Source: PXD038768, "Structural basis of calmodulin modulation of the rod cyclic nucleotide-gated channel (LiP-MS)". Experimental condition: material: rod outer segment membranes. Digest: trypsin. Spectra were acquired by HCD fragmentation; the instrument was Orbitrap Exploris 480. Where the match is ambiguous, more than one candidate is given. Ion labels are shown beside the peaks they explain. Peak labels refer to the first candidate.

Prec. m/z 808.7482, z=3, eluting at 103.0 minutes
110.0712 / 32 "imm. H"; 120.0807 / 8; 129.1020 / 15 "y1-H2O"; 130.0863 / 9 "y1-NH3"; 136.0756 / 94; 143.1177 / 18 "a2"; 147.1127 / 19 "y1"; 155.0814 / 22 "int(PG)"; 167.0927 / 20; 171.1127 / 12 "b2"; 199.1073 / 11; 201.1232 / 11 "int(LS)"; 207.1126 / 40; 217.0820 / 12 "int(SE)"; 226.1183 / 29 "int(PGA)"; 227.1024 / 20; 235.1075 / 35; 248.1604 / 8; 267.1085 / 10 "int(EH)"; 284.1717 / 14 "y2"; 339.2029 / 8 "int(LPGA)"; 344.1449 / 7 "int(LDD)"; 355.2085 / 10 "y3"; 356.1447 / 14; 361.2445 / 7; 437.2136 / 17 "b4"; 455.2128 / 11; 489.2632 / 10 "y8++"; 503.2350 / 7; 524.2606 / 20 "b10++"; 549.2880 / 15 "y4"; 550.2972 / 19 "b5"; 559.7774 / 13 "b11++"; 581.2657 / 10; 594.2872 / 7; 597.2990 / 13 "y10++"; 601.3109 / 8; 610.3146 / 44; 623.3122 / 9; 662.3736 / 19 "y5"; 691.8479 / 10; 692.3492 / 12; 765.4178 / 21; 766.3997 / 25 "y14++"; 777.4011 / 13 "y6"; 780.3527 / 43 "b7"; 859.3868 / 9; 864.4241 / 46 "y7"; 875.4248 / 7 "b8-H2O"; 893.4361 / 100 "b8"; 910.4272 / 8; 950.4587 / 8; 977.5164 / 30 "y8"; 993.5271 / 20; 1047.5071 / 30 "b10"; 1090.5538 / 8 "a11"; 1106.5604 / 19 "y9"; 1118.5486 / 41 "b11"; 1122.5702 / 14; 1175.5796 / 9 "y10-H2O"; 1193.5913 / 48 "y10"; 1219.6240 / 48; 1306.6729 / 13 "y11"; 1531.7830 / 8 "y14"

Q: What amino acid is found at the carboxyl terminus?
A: K, lysine.

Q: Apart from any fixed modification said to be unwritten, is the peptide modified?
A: Yes, carbamidomethylation on H19.

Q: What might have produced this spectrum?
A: AVEHLDDLPGALSELSDLH(+57.02)AHK (0.90)

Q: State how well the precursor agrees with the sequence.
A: The m/z calculates to 808.7433, so the error is +6.0 ppm.

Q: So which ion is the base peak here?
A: The peak at m/z 893.4361 comes from b8, that is, the first 8 residues (AVEHLDDL), charge 1+.

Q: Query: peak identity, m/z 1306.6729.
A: m/z 1306.6729 corresponds to y11, i.e. the last 11 residues (LSELSDLHAHK), charge 1+.